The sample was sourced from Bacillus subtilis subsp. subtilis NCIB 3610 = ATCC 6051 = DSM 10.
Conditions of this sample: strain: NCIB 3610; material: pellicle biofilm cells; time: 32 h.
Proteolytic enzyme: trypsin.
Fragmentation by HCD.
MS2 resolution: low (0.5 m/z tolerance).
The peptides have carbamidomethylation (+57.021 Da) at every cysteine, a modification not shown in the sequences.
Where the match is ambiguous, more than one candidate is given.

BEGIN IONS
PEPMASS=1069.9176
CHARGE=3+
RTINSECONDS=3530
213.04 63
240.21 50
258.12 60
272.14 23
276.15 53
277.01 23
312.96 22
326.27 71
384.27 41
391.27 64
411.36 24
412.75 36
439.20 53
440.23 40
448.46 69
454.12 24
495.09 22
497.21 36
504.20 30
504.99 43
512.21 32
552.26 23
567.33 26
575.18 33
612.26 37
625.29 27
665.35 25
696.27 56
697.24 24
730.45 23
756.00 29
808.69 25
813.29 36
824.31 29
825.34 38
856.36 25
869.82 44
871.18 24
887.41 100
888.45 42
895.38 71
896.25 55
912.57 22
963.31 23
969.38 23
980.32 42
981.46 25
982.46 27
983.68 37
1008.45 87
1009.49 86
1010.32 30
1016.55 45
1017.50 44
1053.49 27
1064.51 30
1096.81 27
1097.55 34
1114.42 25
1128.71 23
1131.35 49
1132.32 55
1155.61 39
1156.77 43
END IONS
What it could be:
#1 QRLNIAQAIFEKPDILLLDEPTNAIDEK (0.99)
Modified residues: none | Monoisotopic mass: 3206.7187 Da | Explained intensity: 43% | Bond coverage: 17 of 27 | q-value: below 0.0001 | Residues the ladder does not order: Q1-N4, E11-D14, P21-N23, E27-K28
Peak identities: y_8 887.41; b_9 1008.45; b_8 895.38; b_8^2+ 448.46; y_3 391.27; b_6 696.27; y_2 276.15; y_10 1131.35; y_9 1016.55; b_15^2+ 869.82; b_9^2+ 504.99; y_8 M+1 888.45; b_10 1155.61; b_7^2+ 412.75; b_14^2+ 813.29; y_5 575.18; b_4 512.21; y_4 504.20; b_7 824.31; b_5 625.29; b_19^2+ 1096.81; b_17^2+ 982.46; y_10-NH3 1114.42; b_6 M+1 697.24